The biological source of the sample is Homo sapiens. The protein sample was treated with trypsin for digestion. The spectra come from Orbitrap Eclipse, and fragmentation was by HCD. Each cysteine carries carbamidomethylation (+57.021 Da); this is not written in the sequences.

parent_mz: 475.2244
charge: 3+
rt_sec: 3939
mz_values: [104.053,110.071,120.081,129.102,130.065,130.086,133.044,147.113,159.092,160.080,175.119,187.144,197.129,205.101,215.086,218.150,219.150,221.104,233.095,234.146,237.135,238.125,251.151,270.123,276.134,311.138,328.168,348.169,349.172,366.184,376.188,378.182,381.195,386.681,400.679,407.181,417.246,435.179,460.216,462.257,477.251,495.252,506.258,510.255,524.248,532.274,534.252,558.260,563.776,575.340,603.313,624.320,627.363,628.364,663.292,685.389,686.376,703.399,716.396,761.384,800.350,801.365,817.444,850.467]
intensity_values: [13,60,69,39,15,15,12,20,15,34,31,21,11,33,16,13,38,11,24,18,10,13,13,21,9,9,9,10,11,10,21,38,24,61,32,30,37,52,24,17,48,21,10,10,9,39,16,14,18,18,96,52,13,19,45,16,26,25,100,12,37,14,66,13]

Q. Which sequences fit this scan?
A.
1. [Gln->pyro-Glu]-QWHVEHFVCAK (very strong)

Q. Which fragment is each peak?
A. {"147.113": "y1", "218.150": "y2", "378.182": "y3", "477.251": "y4", "624.320": "y5", "761.384": "y6", "381.195": "y6^2", "495.252": "y8^2", "563.776": "y9^2", "376.188": "y9^3", "435.179": "b3", "534.252": "b4", "663.292": "b5", "800.350": "b6", "400.679": "b6^2", "129.102": "y1-18", "130.086": "y1-17", "270.123": "a2", "407.181": "a3", "110.071": "immonium H", "120.081": "immonium F", "133.044": "immonium C(cam)", "159.092": "immonium W"}
Probable co-eluting peptide: MTLADIER [z=2] - y1 175.119, b2 233.095, y3 417.246, y4 532.274, y5 603.313, y6 716.396, y7 817.444